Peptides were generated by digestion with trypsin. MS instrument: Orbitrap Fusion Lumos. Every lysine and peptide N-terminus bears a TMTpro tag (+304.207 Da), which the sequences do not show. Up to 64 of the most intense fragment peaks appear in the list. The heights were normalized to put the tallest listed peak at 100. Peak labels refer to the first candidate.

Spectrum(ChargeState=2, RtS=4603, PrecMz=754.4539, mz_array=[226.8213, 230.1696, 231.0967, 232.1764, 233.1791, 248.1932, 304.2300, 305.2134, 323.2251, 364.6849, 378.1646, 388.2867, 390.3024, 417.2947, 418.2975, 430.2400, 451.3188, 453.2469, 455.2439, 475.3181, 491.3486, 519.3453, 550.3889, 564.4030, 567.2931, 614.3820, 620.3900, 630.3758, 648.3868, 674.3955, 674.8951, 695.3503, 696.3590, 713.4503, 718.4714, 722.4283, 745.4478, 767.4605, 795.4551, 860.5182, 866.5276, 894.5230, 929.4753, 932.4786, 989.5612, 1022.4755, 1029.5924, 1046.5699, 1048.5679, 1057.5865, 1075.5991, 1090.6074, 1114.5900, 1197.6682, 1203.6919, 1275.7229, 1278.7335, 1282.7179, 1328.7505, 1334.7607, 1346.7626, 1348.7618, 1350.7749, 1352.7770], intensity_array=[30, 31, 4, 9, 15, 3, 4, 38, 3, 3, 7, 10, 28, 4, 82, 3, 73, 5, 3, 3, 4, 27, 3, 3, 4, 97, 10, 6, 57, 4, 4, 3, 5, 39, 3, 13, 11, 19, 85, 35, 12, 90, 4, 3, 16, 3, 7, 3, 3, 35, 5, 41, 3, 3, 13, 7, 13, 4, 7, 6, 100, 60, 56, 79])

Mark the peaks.
451.3188: y1 +K, 614.3820: y2 +Y, 713.4503: y3 +V, 860.5182: y4 +F, 989.5612: y5 +E, 1090.6074: y6 +T, 418.2975: b1 +L, 519.3453: b2 +T, 648.3868: b3 +E, 795.4551: b4 +F, 894.5230: b5 +V, 1057.5865: b6 +Y, 630.3758: b3-H2O, 390.3024: a1, 491.3486: a2, 620.3900: a3, 767.4605: a4, 866.5276: a5, 1029.5924: a6, 745.4478: p-H2O 2+, 231.0967: internal TE, 378.1646: internal TEF, 305.2134: intact tag

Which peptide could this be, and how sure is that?
LTEFVYK (confident, 99%)